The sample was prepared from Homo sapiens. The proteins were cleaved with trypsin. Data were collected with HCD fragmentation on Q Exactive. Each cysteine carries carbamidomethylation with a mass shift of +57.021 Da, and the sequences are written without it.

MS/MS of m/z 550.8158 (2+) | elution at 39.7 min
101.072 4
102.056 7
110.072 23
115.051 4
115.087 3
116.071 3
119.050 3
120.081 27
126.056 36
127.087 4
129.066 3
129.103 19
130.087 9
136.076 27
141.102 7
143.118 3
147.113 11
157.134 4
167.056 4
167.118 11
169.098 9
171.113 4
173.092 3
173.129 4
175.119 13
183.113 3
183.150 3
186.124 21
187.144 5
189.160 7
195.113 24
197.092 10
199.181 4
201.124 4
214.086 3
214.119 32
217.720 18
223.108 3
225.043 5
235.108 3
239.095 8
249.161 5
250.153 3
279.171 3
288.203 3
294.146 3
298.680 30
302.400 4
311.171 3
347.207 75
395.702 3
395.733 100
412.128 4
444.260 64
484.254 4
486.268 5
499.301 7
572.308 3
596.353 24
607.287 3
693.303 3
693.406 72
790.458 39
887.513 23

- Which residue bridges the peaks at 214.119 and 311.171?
  Observed difference: 97.052. Matching residue: proline (P). Residue mass: 97.053.

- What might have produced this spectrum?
  VNPPPPPQVR
P(correct): 0.99

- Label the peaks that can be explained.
  y1 (175.119), y4 (499.301), y5 (596.353), y5 2+ (298.680), y6 (693.406), y6 2+ (347.207), y7 (790.458), y7 2+ (395.733), y8 (887.513), y8 2+ (444.260), b2 (214.119), b3 (311.171), b2-NH3 (197.092), b3-NH3 (294.146), a2 (186.124), int(PP-CO) (167.118), int(PP) (195.113), immonium Q (101.072)

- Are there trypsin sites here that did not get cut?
  Missed cleavages: none.

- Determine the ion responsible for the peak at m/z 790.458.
  m/z 790.458, ion y7, the last 7 residues (PPPPQVR), charge 1+.